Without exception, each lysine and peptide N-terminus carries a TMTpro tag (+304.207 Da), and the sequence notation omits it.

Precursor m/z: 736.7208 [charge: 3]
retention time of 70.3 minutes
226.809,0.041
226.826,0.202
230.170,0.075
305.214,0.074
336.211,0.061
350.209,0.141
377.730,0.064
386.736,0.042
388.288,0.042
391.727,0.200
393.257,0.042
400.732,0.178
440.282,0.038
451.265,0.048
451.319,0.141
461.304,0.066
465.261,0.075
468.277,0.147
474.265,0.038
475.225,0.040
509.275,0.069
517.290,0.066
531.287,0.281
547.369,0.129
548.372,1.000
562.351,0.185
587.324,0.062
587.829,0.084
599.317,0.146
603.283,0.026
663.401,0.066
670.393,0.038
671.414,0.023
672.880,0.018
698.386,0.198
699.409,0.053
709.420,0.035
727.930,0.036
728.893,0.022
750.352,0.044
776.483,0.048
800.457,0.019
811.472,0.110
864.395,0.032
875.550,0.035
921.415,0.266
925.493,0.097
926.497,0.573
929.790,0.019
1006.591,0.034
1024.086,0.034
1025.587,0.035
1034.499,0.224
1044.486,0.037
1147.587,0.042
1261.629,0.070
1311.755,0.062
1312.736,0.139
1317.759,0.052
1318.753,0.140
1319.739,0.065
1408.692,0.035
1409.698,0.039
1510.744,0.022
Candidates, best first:
#1 GVTHTFNIIGNFQGQDR | very strong, 99%
Elemental formula: C91[13C]7H151N27[15N]2O29
Theoretical neutral mass: 2207.1408 Da
Precursor mass error: -0.1 ppm
Backbone bonds with an ion: 12 of 16
Assigned peaks: y4 (475.225); y5 (603.283); y6 (750.352); y7 (864.395); y8 (921.415); y9 (1034.499); y10 (1147.587); y11 (1261.629); y12 (1408.692); b2 (461.304); b3 (562.351); b4 (699.409); b4 2+ (350.209); b5 (800.457); b5 2+ (400.732); b6 2+ (474.265); b7 2+ (531.287); b8 2+ (587.829); b10 2+ (672.880); b5-H2O 2+ (391.727); b6-H2O 2+ (465.261); a4 (671.414); cleaved tag (305.214); y12 isotope (1409.698)
Further peaks fit a co-eluting peptide: YMVLDPK (2+), giving y1 (451.319); y2 (548.372); b2 (599.317); y3 (663.401); b3 (698.386); y4 (776.483); b4 (811.472); y5 (875.550); b5 (926.497); y6 (1006.591)

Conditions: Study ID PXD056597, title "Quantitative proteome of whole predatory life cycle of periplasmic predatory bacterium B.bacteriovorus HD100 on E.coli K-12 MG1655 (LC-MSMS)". Species: Bdellovibrio bacteriovorus HD100. Sample conditions: strain: HD100 and K-12 MG1655; material: cell pellet; genotype: wild type; medium: Ca/HEPES buffer. Proteolytic enzyme: trypsin. Spectra were acquired on Orbitrap Fusion Lumos.